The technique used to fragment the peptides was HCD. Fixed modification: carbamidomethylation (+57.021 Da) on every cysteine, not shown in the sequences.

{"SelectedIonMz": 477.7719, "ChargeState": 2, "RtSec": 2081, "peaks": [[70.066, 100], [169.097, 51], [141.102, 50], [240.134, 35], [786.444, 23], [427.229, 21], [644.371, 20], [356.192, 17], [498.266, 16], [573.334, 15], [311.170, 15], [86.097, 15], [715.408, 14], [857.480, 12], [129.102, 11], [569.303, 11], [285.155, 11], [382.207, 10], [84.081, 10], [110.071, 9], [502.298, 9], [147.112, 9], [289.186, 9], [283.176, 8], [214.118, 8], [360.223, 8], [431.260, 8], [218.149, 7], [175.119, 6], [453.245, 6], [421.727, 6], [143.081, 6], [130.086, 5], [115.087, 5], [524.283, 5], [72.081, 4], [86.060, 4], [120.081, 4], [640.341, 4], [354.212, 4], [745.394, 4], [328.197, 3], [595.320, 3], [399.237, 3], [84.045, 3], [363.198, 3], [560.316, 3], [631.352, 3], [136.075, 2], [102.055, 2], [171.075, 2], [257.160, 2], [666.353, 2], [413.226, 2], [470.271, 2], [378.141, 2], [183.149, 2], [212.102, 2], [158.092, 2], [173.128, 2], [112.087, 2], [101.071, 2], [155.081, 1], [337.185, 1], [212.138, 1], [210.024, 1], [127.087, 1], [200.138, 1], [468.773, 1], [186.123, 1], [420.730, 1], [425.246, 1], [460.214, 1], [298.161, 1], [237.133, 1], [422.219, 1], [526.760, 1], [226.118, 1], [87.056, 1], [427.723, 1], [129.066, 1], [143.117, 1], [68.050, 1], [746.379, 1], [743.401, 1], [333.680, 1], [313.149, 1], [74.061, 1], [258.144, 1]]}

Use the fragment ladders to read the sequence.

A precursor at m/z 477.7719 with charge 2+ means a neutral mass of 953.529 Da.

y series from the C-terminal end, starting value H2O + H+ (19.018):
y1 147.112: +128.094 = K
y2 218.149: +71.037 = A
y3 289.186: +71.037 = A
y4 360.223: +71.037 = A
y5 431.260: +71.037 = A
y6 502.298: +71.038 = A
y7 573.334: +71.036 = A
y8 644.371: +71.037 = A
y9 715.408: +71.037 = A
y10 786.444: +71.036 = A
y11 857.480: +71.036 = A
The last y ion falls 97.06 short of MH+, which corresponds to P

From a start of one proton (1.007), the b ions read from the N-terminal end:
b2 169.097: +168.090 = a gap (could be A + P, in either order)
b3 240.134: +71.037 = A
b4 311.170: +71.036 = A
b5 382.207: +71.037 = A
b6 453.245: +71.038 = A
b7 524.283: +71.038 = A
b8 595.320: +71.037 = A
b9 666.353: +71.033 = A
(MH+ - H2O) less the final b ion: 270.17 = residues not identified by this step

The peptide matched here is PAAAAAAAAAAK; its mass is calculated as 953.529 Da.

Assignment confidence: high, 99%
Assigned peaks: 147.112 (y1); 218.149 (y2); 289.186 (y3); 360.223 (y4); 431.260 (y5); 502.298 (y6); 573.334 (y7); 644.371 (y8); 715.408 (y9); 786.444 (y10); 857.480 (y11); 169.097 (b2); 240.134 (b3); 311.170 (b4); 382.207 (b5); 453.245 (b6); 524.283 (b7); 595.320 (b8); 666.353 (b9); 129.102 (y1-H2O); 130.086 (y1-NH3); 200.138 (y2-H2O); 420.730 (y11-NH3++); 141.102 (a2); 212.138 (a3); 283.176 (a4); 354.212 (a5); 425.246 (a6); 115.087 (internal-AA-CO); 143.081 (internal-AA); 214.118 (internal-AAA); 285.155 (internal-AAAA); 70.066 (P immonium); 84.081 (K-NH3 immonium)